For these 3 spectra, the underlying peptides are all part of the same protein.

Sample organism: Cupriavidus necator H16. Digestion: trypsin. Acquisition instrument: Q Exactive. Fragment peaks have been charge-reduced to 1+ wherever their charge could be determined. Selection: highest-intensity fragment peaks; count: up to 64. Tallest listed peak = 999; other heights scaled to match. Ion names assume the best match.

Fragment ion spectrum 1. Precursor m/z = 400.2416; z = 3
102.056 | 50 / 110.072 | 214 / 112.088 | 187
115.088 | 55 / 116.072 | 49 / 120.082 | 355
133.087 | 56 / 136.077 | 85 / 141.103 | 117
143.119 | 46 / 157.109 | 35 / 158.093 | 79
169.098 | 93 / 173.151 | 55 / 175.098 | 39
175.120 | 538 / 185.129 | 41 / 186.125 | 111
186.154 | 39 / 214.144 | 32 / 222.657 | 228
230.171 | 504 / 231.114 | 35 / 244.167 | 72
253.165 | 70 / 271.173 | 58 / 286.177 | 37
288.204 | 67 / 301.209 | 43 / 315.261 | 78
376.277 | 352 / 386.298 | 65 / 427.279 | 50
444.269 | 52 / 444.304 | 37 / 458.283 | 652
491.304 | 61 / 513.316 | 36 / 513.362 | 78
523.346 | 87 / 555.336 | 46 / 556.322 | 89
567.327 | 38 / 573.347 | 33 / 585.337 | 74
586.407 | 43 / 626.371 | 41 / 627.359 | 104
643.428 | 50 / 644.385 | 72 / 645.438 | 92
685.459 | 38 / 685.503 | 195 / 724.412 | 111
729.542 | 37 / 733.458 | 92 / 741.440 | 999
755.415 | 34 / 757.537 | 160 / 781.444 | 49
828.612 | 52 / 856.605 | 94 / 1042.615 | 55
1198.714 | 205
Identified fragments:
mz,ion
175.12,y1 +R
444.30,y3 +LR
222.66,y3 2+
573.35,y4 +E
644.39,y5 +A
741.44,y6 +P
458.28,b2 +[TMT6plex]-ID
555.34,b3 +P
626.37,b4 +A
755.42,b5 +E
157.11,y1-H2O
158.09,y1-NH3
427.28,y3-NH3
214.14,y3-NH3 2+
556.32,y4-NH3
627.36,y5-NH3
724.41,y6-NH3
315.26,a1
1198.71,parent
141.10,internal-PA-CO
169.10,internal-PA
567.33,internal-PAELR
102.06,imm E
112.09,imm R-NH3
230.17,whole tag
Peptide: [TMT6plex]-IDPAELRR
Chance of being right: 98%

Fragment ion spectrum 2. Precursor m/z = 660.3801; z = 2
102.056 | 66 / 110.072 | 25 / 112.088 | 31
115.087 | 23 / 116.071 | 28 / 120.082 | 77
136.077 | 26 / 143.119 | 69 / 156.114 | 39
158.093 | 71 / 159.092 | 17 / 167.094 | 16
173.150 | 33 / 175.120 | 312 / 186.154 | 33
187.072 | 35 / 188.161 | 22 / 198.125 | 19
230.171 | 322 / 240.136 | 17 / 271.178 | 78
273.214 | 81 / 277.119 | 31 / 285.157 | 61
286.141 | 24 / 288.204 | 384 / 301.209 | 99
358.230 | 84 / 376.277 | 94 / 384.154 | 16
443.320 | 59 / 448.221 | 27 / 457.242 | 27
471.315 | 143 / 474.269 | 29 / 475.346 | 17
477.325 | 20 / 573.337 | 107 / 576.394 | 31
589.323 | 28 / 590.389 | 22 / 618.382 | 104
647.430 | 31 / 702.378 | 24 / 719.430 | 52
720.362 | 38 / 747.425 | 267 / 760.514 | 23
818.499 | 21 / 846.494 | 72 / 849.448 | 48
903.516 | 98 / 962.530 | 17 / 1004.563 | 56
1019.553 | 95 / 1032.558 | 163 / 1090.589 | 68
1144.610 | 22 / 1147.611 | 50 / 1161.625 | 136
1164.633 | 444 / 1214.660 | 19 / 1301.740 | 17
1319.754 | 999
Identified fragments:
mz,ion
175.12,y1 +R
288.20,y2 +I
474.27,y4 +GE
573.34,y5 +V
702.38,y6 +E
849.45,y7 +F
962.53,y8 +L
1019.55,y9 +G
301.21,b1 +[TMT6plex]-A
358.23,b2 +G
471.32,b3 +L
618.38,b4 +F
747.43,b5 +E
846.49,b6 +V
903.52,b7 +G
1032.56,b8 +E
158.09,y1-NH3
271.18,y2-NH3
457.24,y4-NH3
273.21,a1
443.32,a3
590.39,a4
719.43,a5
818.50,a6
1004.56,a8
1319.75,parent
187.07,internal-GE
277.12,internal-FE
286.14,internal-EVG
102.06,imm E
112.09,imm R-NH3
120.08,imm F
230.17,whole tag
Peptide: [TMT6plex]-AGLFEVGEIR
Chance of being right: 99%

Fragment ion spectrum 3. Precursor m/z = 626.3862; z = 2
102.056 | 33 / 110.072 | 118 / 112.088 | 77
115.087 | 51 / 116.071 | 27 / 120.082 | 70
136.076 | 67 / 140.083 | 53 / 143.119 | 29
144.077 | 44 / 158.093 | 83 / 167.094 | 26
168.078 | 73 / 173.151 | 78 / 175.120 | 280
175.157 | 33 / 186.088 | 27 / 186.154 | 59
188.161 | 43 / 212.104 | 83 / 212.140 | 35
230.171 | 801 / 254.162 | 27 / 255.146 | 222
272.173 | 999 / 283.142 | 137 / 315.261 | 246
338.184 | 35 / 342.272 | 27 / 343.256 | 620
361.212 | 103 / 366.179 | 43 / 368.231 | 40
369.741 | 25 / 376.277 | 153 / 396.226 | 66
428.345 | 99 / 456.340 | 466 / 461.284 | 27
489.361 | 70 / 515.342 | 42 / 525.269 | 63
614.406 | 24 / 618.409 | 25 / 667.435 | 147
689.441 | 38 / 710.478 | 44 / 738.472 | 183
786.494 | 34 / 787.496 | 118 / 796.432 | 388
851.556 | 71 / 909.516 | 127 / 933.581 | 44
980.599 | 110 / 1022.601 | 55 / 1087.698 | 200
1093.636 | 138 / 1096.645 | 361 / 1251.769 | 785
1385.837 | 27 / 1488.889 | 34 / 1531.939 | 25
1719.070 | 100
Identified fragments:
mz,ion
175.12,y1 +R
272.17,y2 +P
796.43,y7
909.52,y8 +I
343.26,b1 +[TMT6plex]-L
456.34,b2 +I
667.44,b4 +PN
738.47,b5 +A
851.56,b6 +I
980.60,b7 +E
158.09,y1-NH3
254.16,y2-H2O
255.15,y2-NH3
315.26,a1
428.35,a2
710.48,a5
1251.77,parent
186.09,internal-NA
212.10,internal-PN
283.14,internal-PNA
396.23,internal-IPNA
525.27,internal-PNAIE
102.06,imm E
112.09,imm R-NH3
230.17,whole tag
Peptide: [TMT6plex]-LIPNAIEPR
Chance of being right: 99%

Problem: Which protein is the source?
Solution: Aerobic-type carbon monoxide dehydrogenase homolog, large subunit (coxL1, Q0KEI3).

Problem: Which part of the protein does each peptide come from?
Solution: LIPNAIEPR (199-207), IDPAELRR (398-405), AGLFEVGEIR (483-492).

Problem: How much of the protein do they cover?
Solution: Coverage: 27 of 791 residues, 3%.